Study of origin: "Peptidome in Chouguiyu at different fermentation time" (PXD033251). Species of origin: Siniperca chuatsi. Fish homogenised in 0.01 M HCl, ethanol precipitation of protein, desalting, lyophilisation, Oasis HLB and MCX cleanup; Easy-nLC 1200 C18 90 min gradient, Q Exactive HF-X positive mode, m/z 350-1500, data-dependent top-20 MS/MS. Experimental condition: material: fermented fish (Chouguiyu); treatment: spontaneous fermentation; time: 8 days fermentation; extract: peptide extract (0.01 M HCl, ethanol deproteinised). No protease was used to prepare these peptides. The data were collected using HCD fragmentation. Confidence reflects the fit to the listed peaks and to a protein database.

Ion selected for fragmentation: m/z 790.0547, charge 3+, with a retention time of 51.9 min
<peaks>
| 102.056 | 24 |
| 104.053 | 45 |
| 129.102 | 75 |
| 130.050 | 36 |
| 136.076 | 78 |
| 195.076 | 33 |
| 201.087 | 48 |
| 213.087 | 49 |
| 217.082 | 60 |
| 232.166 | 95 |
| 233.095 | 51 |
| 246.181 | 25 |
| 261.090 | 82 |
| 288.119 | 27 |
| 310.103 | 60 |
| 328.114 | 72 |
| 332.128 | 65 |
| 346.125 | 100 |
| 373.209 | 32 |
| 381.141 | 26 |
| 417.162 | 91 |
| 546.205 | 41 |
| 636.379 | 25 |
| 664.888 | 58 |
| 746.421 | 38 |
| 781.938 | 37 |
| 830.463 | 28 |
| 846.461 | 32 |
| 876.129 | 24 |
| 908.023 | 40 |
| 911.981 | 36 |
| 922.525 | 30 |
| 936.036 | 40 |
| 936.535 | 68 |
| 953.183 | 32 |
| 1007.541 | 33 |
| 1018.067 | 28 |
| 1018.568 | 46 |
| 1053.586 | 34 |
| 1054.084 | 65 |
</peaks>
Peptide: (+42.01)-STDAEMEAYGPAAVYLRKPEK
Assignment confidence: 99%
PTMs: acetylation on the N-terminus
Chemical formula: C104H162N26O35S
Error: +0.3 ppm
Explained intensity: 63%
Backbone bonds with an ion: 10 of 20
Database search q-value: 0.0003
Order not fixed by the main ion series: T2-D3, P11-K18, P19-K21
Peak assignments: 373.209 [y3]; 636.379 [y11^2+]; 664.888 [y12^2+]; 746.421 [y13^2+]; 781.938 [y14^2+]; 846.461 [y15^2+]; 911.981 [y16^2+]; 130.050 [b1]; 346.125 [b3]; 417.162 [b4]; 546.205 [b5]; 129.102 [y1-H2O]; 213.087 [b2-H2O]; 328.114 [b3-H2O]; 102.056 [a1]; 201.087 [internal AE]; 217.082 [internal TD]; 233.095 [internal EM-CO]; 261.090 [internal EM]; 288.119 [internal TDA]; 332.128 [internal AEM]; 104.053 [immonium M]; 136.076 [immonium Y]